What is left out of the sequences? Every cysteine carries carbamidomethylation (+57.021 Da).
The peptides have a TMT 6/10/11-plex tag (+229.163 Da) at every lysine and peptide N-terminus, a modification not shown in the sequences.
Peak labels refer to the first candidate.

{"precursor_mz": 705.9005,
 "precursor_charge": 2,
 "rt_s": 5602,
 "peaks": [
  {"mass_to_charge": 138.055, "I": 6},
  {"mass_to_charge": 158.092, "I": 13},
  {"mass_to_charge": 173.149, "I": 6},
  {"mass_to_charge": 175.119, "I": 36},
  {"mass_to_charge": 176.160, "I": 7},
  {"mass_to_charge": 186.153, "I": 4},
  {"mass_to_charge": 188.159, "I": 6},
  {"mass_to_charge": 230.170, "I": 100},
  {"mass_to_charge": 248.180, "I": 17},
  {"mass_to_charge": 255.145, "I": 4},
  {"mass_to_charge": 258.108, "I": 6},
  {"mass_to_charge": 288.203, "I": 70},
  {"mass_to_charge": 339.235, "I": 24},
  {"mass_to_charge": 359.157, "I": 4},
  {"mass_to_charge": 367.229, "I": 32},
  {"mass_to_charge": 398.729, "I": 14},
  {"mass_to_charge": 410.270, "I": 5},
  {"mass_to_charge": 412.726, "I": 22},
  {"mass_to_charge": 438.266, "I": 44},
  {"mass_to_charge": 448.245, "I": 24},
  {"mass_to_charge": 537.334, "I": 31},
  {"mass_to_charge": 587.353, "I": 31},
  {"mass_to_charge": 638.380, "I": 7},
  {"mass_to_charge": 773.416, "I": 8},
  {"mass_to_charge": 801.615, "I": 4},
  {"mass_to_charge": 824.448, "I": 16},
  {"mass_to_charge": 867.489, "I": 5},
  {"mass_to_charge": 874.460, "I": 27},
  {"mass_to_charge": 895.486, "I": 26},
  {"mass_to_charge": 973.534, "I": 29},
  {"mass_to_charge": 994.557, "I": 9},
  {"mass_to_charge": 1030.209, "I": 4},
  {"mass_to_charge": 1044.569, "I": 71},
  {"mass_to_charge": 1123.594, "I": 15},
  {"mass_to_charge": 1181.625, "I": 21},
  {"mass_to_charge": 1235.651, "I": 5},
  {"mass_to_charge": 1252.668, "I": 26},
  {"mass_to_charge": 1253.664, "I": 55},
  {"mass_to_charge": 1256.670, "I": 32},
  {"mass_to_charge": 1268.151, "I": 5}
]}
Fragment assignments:
175.119: y(1) +R
288.203: y(2) +L
587.353: y(5) +AVE
773.416: y(7) +GE
874.460: y(8) +T
973.534: y(9) +V
1044.569: y(10) +A
367.229: b(1) +H
438.266: b(2) +A
537.334: b(3) +V
638.380: b(4) +T
824.448: b(6) +GE
412.726: b(6)(2+)
895.486: b(7) +A
448.245: b(7)(2+)
994.557: b(8) +V
1123.594: b(9) +E
158.092: y(1)-NH3
339.235: a(1)
410.270: a(2)
867.489: a(7)
258.108: int GEA
359.157: int TGEA
230.170: whole tag
First choice: HAVTGEAVELR, very strong
Modifications: only the fixed ones
Calculated mass: 1409.7830 Da
Share of listed intensity explained: 75%
Organism: Homo sapiens
Neutral mass: 1409.786 Da

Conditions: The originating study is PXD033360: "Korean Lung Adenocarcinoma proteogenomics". Species sampled: Homo sapiens. Digestion was done with trypsin. The mass spectrometer used was Q Exactive, with HCD as the fragmentation method.